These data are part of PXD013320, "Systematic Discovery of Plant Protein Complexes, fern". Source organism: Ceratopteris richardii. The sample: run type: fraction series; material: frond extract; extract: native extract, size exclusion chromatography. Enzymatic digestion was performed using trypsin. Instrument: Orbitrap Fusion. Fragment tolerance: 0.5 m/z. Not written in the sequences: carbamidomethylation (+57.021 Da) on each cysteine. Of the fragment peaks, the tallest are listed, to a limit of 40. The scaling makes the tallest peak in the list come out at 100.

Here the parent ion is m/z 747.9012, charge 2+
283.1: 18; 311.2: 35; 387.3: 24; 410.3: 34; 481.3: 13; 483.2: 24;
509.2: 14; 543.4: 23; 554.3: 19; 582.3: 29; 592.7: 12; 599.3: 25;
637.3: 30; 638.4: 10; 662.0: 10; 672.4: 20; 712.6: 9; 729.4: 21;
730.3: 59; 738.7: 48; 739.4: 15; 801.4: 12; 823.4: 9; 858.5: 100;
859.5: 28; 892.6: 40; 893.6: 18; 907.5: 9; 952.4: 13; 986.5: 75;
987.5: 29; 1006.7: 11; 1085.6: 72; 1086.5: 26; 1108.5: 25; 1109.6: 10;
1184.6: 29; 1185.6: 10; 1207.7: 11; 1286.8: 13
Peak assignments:
mz,ion
283.1,a2
311.2,b2
387.3,y3
410.3,b3
481.3,a4
509.2,b4
543.4,y5
637.3,b5
638.4,b5 M+1
672.4,y6
738.7,parent-H2O^2
801.4,y7
823.4,b7
858.5,y8
859.5,y8 M+1
952.4,b8
986.5,y9
987.5,y9 M+1
1085.6,y10
1086.5,y10 M+1
1108.5,b10
1109.6,b10 M+1
1184.6,y11
1185.6,y11 M+1
1207.7,b11
Putative peptide: YFVVQGEEGVVIR
Confidence in the match: 99%
Modified residues: none
Share of listed intensity explained: 70%
Backbone bonds with an ion: 9 of 12
Protein's organism: Ceratopteris richardii
Precursor neutral mass: 1493.788 Da
Order taken from the database: Y1-F2, G9-V10, I12-R13